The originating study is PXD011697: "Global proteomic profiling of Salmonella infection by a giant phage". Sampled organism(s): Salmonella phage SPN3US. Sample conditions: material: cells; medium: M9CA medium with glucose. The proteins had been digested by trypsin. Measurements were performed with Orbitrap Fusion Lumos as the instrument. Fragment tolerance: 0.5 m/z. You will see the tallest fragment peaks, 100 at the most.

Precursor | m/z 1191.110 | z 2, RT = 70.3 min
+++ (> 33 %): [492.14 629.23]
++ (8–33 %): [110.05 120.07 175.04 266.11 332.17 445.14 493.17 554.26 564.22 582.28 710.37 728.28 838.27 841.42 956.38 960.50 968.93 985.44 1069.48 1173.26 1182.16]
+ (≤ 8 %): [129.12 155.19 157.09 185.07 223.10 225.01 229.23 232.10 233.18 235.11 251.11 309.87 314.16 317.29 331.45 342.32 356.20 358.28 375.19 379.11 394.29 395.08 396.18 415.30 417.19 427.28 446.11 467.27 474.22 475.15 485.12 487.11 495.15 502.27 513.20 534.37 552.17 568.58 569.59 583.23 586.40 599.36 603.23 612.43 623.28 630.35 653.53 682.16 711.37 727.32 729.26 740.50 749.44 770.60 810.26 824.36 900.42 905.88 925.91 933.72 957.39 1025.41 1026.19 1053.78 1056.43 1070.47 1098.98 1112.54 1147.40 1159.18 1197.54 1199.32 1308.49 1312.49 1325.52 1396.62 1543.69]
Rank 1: SPFIHQQFAQQLDIVHPYGR, probability 99%
PTMs: none; Molecular formula: C110H161N31O29; Matched intensity: 67%; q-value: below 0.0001; Order taken from the database: S1-P2
Peak assignments:
175.04  y1
232.10  y2
395.08  y3
492.14  y4
629.23  y5
728.28  y6
841.42  y7
956.38  y8
1069.48  y9
1197.54  y10
1325.52  y11
1396.62  y12
1543.69  y13
900.42  y15(2+)
968.93  y16(2+)
1098.98  y18(2+)
185.07  b2
332.17  b3
445.14  b4
582.28  b5
710.37  b6
838.27  b7
985.44  b8
1056.43  b9
1312.49  b11
474.22  y4-H2O
824.36  y7-NH3
314.16  b3-H2O
427.28  b4-H2O
564.22  b5-H2O
417.19  a4
554.26  a5
810.26  a7
1182.16  prec-H2O(2+)
110.05  imm(H)
120.07  imm(F)
446.11  b4+i
493.17  y4+i
583.23  b5+i
630.35  y5+i
729.26  y6+i
1070.47  y9+i